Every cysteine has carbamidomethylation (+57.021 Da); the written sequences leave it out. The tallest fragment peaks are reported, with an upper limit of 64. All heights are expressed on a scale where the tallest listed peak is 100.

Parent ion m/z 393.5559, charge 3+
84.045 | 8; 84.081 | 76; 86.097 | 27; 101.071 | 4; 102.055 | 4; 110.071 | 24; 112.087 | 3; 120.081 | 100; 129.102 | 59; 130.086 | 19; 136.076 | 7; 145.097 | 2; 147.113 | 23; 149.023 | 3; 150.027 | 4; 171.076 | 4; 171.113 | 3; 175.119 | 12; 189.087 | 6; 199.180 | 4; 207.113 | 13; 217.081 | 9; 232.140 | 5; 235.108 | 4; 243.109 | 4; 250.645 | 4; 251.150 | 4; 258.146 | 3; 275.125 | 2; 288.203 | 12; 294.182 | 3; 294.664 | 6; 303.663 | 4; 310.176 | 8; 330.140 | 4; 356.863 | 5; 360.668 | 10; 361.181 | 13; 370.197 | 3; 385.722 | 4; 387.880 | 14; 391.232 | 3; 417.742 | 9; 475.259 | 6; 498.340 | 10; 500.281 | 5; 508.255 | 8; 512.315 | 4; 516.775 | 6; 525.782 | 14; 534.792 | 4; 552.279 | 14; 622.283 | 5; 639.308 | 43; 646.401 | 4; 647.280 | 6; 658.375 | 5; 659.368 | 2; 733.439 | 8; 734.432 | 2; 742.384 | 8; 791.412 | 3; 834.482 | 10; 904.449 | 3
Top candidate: KTDTSVRPFK
P(correct): 99%
Alternatives: none in contention
Modifications: none | Elemental formula: C52H87N15O16 | Monoisotopic mass: 1177.6455 Da | Matched intensity: 52% | Backbone bonds with an ion: 8 of 9 | Taxon: Nasonia vitripennis | Observed mass: 1177.646 Da
Identified fragments: 84.081 is imm(K-NH3), 112.087 is imm(R-NH3), 120.081 is imm(F), 129.102 is y_1-H2O, 130.086 is y_1-NH3, 147.113 is y_1, 294.182 is y_2, 387.880 is p-NH3(3+), 391.232 is y_3, 417.742 is y_7(2+), 475.259 is y_8(2+), 508.255 is b_9-NH3(2+), 516.775 is b_9(2+), 525.782 is y_9(2+), 646.401 is y_5, 733.439 is y_6, 834.482 is y_7

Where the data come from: The sample comes from Nasonia vitripennis. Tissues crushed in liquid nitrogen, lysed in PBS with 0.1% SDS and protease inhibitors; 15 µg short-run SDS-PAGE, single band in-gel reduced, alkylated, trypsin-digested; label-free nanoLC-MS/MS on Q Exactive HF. Digestion protease: trypsin. Instrument: Q Exactive HF.